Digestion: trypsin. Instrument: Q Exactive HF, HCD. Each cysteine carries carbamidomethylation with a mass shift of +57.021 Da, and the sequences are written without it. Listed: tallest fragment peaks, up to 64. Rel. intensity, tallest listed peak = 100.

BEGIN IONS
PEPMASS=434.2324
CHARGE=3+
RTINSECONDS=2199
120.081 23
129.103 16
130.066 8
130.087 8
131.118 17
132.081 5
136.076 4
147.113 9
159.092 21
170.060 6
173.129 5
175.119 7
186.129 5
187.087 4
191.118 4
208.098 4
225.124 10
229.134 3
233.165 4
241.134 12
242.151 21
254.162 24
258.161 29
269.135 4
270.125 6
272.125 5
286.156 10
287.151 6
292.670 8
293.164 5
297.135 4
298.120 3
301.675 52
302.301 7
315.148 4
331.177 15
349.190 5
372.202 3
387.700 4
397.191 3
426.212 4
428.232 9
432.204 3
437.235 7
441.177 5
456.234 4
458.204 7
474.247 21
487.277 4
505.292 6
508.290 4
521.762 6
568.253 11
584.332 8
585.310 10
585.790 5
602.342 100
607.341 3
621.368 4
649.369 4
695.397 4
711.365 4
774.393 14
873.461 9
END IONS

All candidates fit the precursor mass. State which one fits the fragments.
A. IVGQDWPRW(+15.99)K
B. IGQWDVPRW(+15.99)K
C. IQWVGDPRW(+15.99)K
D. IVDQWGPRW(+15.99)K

Answer: C
Counting the matched b and y ions gives 5 for A, 5 for B, 11 for C and 5 for D.

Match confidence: probable
Interpreted peaks: y(1)-H2O 129.103 | y(1)-NH3 130.087 | y(1) 147.113 | imm W 159.092 | b(2)-NH3 225.124 | b(2) 242.151 | PR internal 254.162 | WV-CO internal 258.161 | VGD internal 272.125 | WV internal 286.156 | QW-CO internal 287.151 | y(4)-NH3 2+ 293.164 | y(4) 2+ 301.675 | QW internal 315.148 | y(2)-H2O 331.177 | y(2) 349.190 | y(6) 2+ 387.700 | GDPR internal 426.212 | b(3) 428.232 | y(7) 2+ 437.235 | PRW(+15.99) internal 456.234 | WVGD internal 458.204 | y(3)-H2O 487.277 | y(3) 505.292 | y(8)-NH3 2+ 521.762 | y(4)-H2O 584.332 | y(4)-NH3 585.310 | y(9)-NH3 2+ 585.790 | y(4) 602.342 | y(6) 774.393 | y(7) 873.461